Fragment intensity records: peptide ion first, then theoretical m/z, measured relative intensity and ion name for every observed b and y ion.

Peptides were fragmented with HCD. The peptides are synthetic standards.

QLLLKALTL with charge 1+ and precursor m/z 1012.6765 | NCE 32
242.150 49 b2
355.234 100 b3
468.318 28 b4
545.366 42 y5
596.413 13 b5
658.450 14 y6
667.450 81 b6
771.534 7 y7
780.534 38 b7
881.582 18 b8

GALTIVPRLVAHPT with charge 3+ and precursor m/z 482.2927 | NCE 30
120.066 2 y1
129.066 9 b2
217.118 100 y2
242.150 11 b3
343.198 8 b4
354.177 3 y3
425.214 1 y4
445.764 14 y8++
495.298 23 y9++
551.840 52 y10++
602.364 72 y11++
658.906 20 y12++
890.521 9 y8
989.589 6 y9
1102.673 2 y10

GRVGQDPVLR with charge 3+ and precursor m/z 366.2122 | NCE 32
175.119 52 y1
214.130 19 b2
242.666 23 y4++
288.203 44 y2
307.156 1 b6++
313.198 7 b3
370.220 21 b4
387.271 43 y3
484.324 100 y4
498.278 32 b5
599.351 5 y5
613.305 35 b6
710.358 2 b7

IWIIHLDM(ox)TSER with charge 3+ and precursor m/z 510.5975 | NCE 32
175.119 20 y1
300.171 39 b2
391.194 7 y3
492.241 7 y4
502.727 100 y8++
559.269 40 y9++
615.811 41 y10++
639.277 8 y5
708.851 35 y11++
754.304 24 y6
867.388 41 y7
1004.447 27 y8
1117.531 7 y9

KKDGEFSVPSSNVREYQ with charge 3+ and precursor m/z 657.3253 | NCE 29
129.102 4 b2++
147.076 13 y1
257.197 4 b2
310.140 3 y2
353.182 1 b6++
372.224 1 b3
396.698 5 b7++
446.232 9 b8++
494.759 1 b9++
540.259 100 y9++
558.288 5 b5
589.794 3 y10++
595.283 9 y4
638.812 1 b12++
688.346 1 b13++
694.352 6 y5
705.357 7 b6
766.397 1 b14++
792.389 17 b7
808.395 8 y6
830.918 2 b15++
891.457 48 b8
895.427 20 y7
912.450 5 b16++
921.437 1 y16++
982.459 26 y8
1079.512 64 y9

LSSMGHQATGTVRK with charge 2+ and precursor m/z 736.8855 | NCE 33
147.113 3 y1
201.123 8 b2
288.155 15 b3
303.214 10 y2
402.282 6 y3
430.751 2 y8++
499.281 47 y9++
503.330 6 y4
527.791 39 y10++
560.352 27 y5
593.311 33 y11++
613.276 38 b6
636.828 54 y12++
661.399 41 y6
663.833 38 b13++
680.344 64 y13++
732.436 100 y7
741.335 34 b7
812.372 14 b8
860.495 96 y8
913.420 7 b9
970.441 3 b10
997.554 27 y9
1054.575 51 y10
1071.489 3 b11
1170.557 3 b12
1185.616 6 y11
1272.648 10 y12
1359.680 4 y13

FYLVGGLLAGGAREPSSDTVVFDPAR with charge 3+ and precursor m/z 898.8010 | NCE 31
175.119 9 y1
311.139 79 b2
343.209 100 y3
424.223 36 b3
458.236 3 y4
523.292 3 b4
580.313 1 b5
605.304 5 y5
637.334 3 b6
704.373 7 y6
750.419 3 b7
788.392 2 y14++
803.441 2 y7
852.421 6 y16++
863.503 1 b8
880.932 27 y17++
904.489 10 y8
916.450 30 y18++
972.992 29 y19++
1029.534 9 y20++
1058.045 20 y21++
1086.556 83 y22++
1136.090 38 y23++
1192.632 22 y24++
1274.164 2 y25++
1290.632 4 y12
1419.675 2 y13
1831.893 2 y18

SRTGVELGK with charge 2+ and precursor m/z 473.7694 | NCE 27
147.113 67 y1
204.134 47 y2
317.218 31 y3
446.261 100 y4
602.351 18 y6
630.321 55 b6
703.398 83 y7
743.405 48 b7
800.426 47 b8